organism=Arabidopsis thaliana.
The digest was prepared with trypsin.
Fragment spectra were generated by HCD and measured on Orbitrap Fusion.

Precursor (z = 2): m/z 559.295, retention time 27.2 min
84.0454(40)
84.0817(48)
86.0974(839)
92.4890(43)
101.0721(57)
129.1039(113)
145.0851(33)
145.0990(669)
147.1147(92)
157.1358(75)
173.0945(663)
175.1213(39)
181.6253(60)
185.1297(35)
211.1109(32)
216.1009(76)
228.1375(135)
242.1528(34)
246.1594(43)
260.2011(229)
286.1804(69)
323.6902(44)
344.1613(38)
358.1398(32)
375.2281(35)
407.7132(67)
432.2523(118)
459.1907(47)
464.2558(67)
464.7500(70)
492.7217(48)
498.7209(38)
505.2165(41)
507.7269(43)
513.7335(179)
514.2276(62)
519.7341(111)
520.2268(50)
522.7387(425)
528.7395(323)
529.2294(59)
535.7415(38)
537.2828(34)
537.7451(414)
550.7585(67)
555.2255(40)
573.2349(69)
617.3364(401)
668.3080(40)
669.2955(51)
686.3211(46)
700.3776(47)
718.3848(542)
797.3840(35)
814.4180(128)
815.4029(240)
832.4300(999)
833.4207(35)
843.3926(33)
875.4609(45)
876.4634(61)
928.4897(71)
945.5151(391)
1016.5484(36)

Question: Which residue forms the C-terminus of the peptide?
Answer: That is lysine (K).

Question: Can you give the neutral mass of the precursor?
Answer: 1116.575 Da, which is the difference m/z − 1.00728 multiplied by 2.

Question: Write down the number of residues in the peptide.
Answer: It has 11 residues.

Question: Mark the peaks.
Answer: 147.1147 is y1 +K; 260.2011 is y2 +L; 375.2281 is y3 +D; 432.2523 is y4 +G; 617.3364 is y6 +GQ; 718.3848 is y7 +T; 832.4300 is y8 +N; 945.5151 is y9 +I; 1016.5484 is y10 +A; 173.0945 is b2 +TA; 286.1804 is b3 +I; 129.1039 is y1-18; 700.3776 is y7-18; 814.4180 is y8-18; 815.4029 is y8-17; 407.7132 is y8-18(2+); 928.4897 is y9-17; 464.2558 is y9-18(2+); 464.7500 is y9-17(2+); 145.0990 is a2; 157.1358 is int(AI-28); 185.1297 is int(AI); 216.1009 is int(NT); 228.1375 is int(IN); 344.1613 is int(TGQG); 358.1398 is int(GQGD); 84.0454 is immonium Q-17; 84.0817 is immonium K-17; 86.0974 is immonium L/I; 101.0721 is immonium Q

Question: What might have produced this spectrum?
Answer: TAINTGQGDLK
Probability: 0.99
Not ruled out: none

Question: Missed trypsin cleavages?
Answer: The peptide contains none.

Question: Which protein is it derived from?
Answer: Ubiquitin-activating enzyme E1 1 (UBA1, P93028), residues 390 to 400 (other genes whose proteins hold it: 2).

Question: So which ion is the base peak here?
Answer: m/z: 832.4300 | Ion: y8 | Description: the last 8 residues (NTGQGDLK), charge 1+

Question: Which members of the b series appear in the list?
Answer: b2 and b3.